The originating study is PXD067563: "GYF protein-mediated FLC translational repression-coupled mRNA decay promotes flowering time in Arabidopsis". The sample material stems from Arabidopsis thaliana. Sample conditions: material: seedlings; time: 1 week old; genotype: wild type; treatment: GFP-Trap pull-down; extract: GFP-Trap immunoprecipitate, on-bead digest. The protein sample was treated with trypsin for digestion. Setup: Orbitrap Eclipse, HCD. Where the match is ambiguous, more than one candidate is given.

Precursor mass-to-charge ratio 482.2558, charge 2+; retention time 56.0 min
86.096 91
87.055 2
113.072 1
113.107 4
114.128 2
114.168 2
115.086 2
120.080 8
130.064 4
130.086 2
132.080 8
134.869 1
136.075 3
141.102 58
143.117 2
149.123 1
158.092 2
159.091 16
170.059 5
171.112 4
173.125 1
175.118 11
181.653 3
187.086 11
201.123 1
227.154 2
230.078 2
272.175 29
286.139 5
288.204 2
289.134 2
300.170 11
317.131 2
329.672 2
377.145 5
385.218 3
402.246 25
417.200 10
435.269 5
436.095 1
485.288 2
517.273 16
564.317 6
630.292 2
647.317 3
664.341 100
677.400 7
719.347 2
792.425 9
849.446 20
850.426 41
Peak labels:
175.12  y1
288.20  y2
402.25  y3
517.27  y4
664.34  y5
850.43  y6
300.17  b2
158.09  y1-NH3
385.22  y3-NH3
647.32  y5-NH3
417.20  y6-NH3++
272.18  a2
230.08  internal-DN
377.15  internal-FDN
86.10  imm. L/I
87.06  imm. N
120.08  imm. F
159.09  imm. W
Peptide matches:
- IWFDNLR (0.99)
Modified residues: none
Molecular formula: C46H66N12O11
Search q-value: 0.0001
Further peaks fit a co-eluting peptide: IGDLELFR, 2+, precursor 481.77. Ions: b2 171.11, b3 286.14, y3 435.27, y4 564.32, y5 677.40, y6 792.43, y7 849.45